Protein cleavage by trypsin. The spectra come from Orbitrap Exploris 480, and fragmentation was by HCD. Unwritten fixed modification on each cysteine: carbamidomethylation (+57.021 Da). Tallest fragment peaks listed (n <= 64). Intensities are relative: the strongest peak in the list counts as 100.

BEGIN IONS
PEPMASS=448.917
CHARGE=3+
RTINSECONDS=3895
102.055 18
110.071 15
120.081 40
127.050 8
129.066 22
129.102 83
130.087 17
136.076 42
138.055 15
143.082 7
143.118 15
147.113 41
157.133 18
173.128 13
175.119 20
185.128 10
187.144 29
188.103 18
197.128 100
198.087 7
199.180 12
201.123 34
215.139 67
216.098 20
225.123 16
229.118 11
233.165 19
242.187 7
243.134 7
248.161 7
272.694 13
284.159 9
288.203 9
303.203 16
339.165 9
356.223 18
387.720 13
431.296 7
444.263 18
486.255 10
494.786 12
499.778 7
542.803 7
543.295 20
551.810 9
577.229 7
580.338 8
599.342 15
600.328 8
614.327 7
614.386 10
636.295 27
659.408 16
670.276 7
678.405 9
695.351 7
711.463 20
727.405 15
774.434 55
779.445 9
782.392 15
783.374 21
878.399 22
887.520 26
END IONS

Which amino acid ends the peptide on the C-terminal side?
Lysine (K)

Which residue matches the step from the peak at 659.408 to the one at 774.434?
The match is aspartate (D): gap 115.026, residue mass 115.027.

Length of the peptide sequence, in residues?
It has 12 residues.

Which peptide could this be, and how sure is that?
EINTLDDLKGVK [99%]

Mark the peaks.
129.102 = y1-H2O+, 215.139 = a2+, 774.434 = y7+, 147.113 = y1+, 887.520 = y8+, 543.295 = y10-NH3++, 102.055 = a1+, 444.263 = y8++, 130.087 = y1-NH3+, 225.123 = b2-H2O+, 303.203 = y3+, 659.408 = y6+, 599.342 = y11-H2O++, 272.694 = y5++, 387.720 = y7++, 494.786 = y9++, 551.810 = y10++, 339.165 = b3-H2O+, 243.134 = b2+, 542.803 = y10-H2O++, 431.296 = y4+

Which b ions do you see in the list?
b2.

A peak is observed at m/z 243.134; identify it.
The m/z 243.134 peak is b2+, meaning the first 2 residues (EI), charge 1+.

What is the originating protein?
Solute-binding component of transporter (RL4142, Q1MBQ2, Rhizobium johnstonii), residues 167 to 178 (not unique: other genes encoding it, 9).

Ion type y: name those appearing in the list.
y1, y3, y4, y5, y6, y7, y8, y9 and y10.